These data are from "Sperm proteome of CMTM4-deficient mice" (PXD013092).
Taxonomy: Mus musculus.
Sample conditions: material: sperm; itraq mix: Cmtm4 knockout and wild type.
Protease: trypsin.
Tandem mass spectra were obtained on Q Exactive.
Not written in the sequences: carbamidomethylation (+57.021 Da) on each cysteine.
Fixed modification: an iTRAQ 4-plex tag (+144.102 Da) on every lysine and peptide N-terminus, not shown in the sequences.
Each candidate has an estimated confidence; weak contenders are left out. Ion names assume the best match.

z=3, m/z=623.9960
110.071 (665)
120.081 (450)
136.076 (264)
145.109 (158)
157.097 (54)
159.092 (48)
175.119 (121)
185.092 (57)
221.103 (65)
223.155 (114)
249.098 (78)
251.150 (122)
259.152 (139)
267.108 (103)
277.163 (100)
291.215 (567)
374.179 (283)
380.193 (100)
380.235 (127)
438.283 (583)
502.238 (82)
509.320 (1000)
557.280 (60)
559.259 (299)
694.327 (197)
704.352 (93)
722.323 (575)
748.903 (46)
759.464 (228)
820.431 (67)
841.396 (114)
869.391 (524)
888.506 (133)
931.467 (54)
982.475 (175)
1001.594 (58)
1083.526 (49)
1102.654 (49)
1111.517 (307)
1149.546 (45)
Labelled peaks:
y1 +K	291.215
y2 +F	438.283
y3 +A	509.320
y5 +HL	759.464
y5 2+	380.235
y6 +E	888.506
y7 +L	1001.594
y12 2+	748.903
b1 +N	259.152
b2 +N[Deamidated]	374.179
b4 +GA	502.238
b5 +G	559.259
b6 +Y	722.323
b7 +F	869.391
b8 +L	982.475
b9 +E	1111.517
a6	694.327
a7	841.396
a9	1083.526
int(HL-CO)	223.155
int(EH-H2O)	249.098
int(HL)	251.150
int(EH)	267.108
int(LEH)	380.193
imm H	110.071
imm F	120.081
imm Y	136.076
intact tag	145.109
Peptide: NN[Deamidated]GAGYFLEHLAFK
ID confidence: 98%
Formula: C82[13C]6H128N20[15N]2O23 | Theoretical neutral mass: 1868.9665 Da | Precursor error: -0.2 ppm | Backbone bonds with an ion: 11 of 13 | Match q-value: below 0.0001 | Protein: Cytochrome b-c1 complex subunit 1, mitochondrial (Uqcrc1, Q9CZ13) | Neutral mass: 1868.966 Da